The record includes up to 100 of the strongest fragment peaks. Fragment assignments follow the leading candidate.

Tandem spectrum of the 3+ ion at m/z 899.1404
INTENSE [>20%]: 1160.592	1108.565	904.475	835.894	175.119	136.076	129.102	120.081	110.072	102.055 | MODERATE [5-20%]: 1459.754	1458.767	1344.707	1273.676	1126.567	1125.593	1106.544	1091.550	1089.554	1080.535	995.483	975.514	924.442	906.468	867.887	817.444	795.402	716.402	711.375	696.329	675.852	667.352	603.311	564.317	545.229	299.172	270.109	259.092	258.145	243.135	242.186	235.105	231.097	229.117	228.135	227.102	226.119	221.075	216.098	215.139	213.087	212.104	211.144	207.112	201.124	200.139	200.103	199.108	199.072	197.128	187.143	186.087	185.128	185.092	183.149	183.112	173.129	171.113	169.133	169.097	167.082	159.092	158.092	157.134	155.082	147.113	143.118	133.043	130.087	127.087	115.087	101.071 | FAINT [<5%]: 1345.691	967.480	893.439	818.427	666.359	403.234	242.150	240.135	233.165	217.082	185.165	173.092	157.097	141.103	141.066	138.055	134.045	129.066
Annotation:
E immonium	102.055
y1-NH3	158.092
b2-NH3	169.097
y1	175.119
GGP internal	212.104
b3-NH3	226.119
PGD internal	270.109
NAI internal	299.172
y3	403.234
y5	603.311
b14++	675.852
b8	696.329
b15++	711.375
y6	716.402
b9	795.402
y7	817.444
y8	904.475
b10	924.442
a11	967.480
y9	975.514
b11	995.483
y10	1089.554
b12	1108.565
y22-H2O++	1125.593
y11	1160.592
y12	1273.676
y13	1344.707
y14	1458.767
First choice: KGGPSPGDVEAIKNAIANASTLAEVER selected as M+1 (0.90)
Mods: none; Share of listed intensity explained: 30%; Bonds covered: 17 of 26; Taxon: Homo sapiens; Neutral mass: 2694.399 Da (M+1 peak)

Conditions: Species: Homo sapiens. Proteolytic enzyme: trypsin. Fragmentation mode: HCD.